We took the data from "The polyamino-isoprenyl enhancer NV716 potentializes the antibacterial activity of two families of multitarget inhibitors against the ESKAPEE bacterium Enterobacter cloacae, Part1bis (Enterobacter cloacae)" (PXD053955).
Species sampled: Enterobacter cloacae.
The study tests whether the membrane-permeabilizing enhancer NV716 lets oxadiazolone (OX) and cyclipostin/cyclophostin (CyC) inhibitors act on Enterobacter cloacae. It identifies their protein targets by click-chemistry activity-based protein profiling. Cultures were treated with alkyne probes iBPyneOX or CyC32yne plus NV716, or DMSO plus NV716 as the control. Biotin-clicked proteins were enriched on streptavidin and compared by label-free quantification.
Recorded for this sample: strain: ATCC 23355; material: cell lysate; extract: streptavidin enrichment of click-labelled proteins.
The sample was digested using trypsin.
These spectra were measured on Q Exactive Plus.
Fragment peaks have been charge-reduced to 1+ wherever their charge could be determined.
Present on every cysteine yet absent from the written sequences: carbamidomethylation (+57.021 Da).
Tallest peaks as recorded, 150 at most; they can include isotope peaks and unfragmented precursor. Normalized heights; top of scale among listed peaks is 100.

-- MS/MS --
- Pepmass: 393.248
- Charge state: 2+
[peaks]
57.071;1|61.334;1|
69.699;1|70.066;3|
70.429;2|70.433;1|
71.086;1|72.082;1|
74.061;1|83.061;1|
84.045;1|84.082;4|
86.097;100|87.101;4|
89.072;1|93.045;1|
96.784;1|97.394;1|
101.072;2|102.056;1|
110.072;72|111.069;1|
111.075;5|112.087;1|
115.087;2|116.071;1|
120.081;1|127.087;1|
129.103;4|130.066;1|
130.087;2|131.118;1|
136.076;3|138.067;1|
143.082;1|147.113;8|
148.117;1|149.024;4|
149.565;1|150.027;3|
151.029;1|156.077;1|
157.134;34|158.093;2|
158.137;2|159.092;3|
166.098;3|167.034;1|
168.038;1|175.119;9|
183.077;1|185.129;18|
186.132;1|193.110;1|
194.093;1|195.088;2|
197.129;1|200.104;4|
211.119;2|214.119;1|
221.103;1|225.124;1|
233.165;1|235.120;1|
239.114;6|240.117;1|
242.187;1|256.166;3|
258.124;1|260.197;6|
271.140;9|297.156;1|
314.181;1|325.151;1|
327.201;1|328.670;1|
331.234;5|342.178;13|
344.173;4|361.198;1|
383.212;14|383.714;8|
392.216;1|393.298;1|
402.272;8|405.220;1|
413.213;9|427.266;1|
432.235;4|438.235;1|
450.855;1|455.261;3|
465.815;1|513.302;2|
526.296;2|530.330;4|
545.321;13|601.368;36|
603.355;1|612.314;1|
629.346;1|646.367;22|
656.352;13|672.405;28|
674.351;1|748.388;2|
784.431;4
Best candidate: LAAQAAIK
Conf.: 99%
Modifications: none | Formula: C35H64N10O10 | Calculated monoisotopic mass: 784.4807 Da | Share of listed intensity explained: 55% | Backbone bonds with an ion: 7 of 7 | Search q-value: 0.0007 | Residues the ladder does not order: none
Fragment annotation:
- Imm-Q-17, 84.045
- Imm-K-17, 84.082
- Imm-L/I, 86.097
- Imm-L/I isotope, 87.101
- Imm-Q, 101.072
- internal-AA-28, 115.087
- y1-18, 129.103
- y1-17, 130.087
- internal-AA, 143.082
- y1, 147.113
- y1 isotope, 148.117
- a2, 157.134
- a2 isotope, 158.137
- b2, 185.129
- b2 isotope, 186.132
- internal-AQ, 200.104
- y2-18, 242.187
- b3, 256.166
- y2, 260.197
- internal-AAQ, 271.140
- y3, 331.234
- internal-AAQA, 342.178
- y4, 402.272
- a5, 427.266
- b5-17, 438.235
- b5, 455.261
- y5-17, 513.302
- b6, 526.296
- y5, 530.330
- y6, 601.368
- y7, 672.405